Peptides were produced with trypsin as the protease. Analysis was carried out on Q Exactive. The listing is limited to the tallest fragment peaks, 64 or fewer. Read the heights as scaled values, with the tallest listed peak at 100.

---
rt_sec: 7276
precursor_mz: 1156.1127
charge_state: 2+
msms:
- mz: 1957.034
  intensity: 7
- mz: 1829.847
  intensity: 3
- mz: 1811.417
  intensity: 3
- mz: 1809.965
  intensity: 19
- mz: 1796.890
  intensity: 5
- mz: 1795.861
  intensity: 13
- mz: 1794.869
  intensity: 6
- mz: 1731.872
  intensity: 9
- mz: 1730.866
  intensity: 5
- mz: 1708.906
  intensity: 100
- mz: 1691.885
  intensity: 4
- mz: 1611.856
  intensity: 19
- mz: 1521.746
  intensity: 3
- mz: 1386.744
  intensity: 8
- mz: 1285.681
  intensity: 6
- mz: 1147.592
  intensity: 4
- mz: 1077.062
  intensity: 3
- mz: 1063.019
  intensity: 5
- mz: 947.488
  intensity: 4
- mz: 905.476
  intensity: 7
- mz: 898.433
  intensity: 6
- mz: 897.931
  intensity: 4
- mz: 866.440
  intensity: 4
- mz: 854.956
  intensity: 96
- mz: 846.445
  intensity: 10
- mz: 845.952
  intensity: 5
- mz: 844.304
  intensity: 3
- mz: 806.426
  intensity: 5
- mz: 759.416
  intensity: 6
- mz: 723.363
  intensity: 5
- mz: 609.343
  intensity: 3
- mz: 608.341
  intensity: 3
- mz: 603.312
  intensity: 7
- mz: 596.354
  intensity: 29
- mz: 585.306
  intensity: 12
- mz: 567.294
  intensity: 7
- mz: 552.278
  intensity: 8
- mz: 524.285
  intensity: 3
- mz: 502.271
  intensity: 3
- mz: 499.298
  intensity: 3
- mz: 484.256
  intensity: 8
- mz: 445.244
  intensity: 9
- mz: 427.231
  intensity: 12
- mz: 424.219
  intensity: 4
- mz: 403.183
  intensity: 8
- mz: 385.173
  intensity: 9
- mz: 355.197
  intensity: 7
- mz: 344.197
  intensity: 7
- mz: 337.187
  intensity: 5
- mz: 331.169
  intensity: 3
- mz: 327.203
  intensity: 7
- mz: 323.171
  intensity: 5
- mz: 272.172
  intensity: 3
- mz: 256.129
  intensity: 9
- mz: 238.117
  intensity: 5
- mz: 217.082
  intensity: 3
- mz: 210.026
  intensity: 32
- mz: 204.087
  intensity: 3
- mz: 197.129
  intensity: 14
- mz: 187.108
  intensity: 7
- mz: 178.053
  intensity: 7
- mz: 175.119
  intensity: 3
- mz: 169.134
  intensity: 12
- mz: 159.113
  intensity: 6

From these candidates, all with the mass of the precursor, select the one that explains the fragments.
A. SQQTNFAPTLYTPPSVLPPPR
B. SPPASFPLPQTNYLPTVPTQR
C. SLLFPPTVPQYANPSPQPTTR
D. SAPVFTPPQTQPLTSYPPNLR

D fits best. Matches (b and y ions) = 2 for A, 1 for B, 1 for C and 20 for D.

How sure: 99%
Annotated peaks:
| m/z | ion |
|---|---|
| 175.119 | y1 |
| 499.298 | y4 |
| 596.354 | y5 |
| 759.416 | y6 |
| 846.445 | y7 |
| 947.488 | y8 |
| 1285.681 | y11 |
| 1386.744 | y12 |
| 1611.856 | y14 |
| 806.426 | y14++ |
| 1708.906 | y15 |
| 854.956 | y15++ |
| 1809.965 | y16 |
| 905.476 | y16++ |
| 1957.034 | y17 |
| 1077.062 | y19++ |
| 256.129 | b3 |
| 355.197 | b4 |
| 502.271 | b5 |
| 603.312 | b6 |
| 1691.885 | y15-NH3 |
| 845.952 | y15-H2O++ |
| 238.117 | b3-H2O |
| 337.187 | b4-H2O |
| 484.256 | b5-H2O |
| 585.306 | b6-H2O |
| 1795.861 | b17-NH3 |
| 327.203 | a4 |
| 1147.592 | parent-NH3++ |
| 169.134 | internal-PV-CO |
| 197.129 | internal-PV |
| 323.171 | internal-PPQ |
| 344.197 | internal-PVF |
| 424.219 | internal-TPPQ |
| 445.244 | internal-PVFT |
| 552.278 | internal-PPQTQ |